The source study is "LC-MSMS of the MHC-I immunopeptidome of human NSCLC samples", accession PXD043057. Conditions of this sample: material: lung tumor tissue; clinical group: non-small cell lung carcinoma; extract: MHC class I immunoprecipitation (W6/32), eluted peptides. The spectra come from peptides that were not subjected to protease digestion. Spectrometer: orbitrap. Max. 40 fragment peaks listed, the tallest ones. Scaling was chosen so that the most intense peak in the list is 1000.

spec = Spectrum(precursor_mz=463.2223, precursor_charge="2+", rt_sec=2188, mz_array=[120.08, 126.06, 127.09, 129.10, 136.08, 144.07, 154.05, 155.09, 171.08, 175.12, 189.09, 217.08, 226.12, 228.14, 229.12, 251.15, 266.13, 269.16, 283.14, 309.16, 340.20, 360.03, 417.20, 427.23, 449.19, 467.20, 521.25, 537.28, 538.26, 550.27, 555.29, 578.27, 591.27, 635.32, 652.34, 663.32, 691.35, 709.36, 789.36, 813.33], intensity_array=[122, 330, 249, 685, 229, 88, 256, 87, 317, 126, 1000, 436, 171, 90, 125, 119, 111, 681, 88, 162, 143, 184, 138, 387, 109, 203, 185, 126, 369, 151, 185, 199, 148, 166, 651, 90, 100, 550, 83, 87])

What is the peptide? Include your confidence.
1. SEGPQSAHL (confidence 99%)

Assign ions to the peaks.
mz,ion
189.09,a2+
269.16,y2+
652.34,y6+
709.36,y7+
217.08,b2+
427.23,y4+
538.26,y5-NH3+
521.25,int. PQSAH
555.29,y5+
226.12,int. PQ
635.32,y6-NH3+
340.20,y3+
537.28,y5-H2O+
251.15,y2-H2O+
691.35,y7-H2O+
283.14,int. GPQ

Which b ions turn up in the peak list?
b2.

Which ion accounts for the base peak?
The peak at m/z 189.09 is a2+: the first 2 residues (SE), charge 1+, minus CO.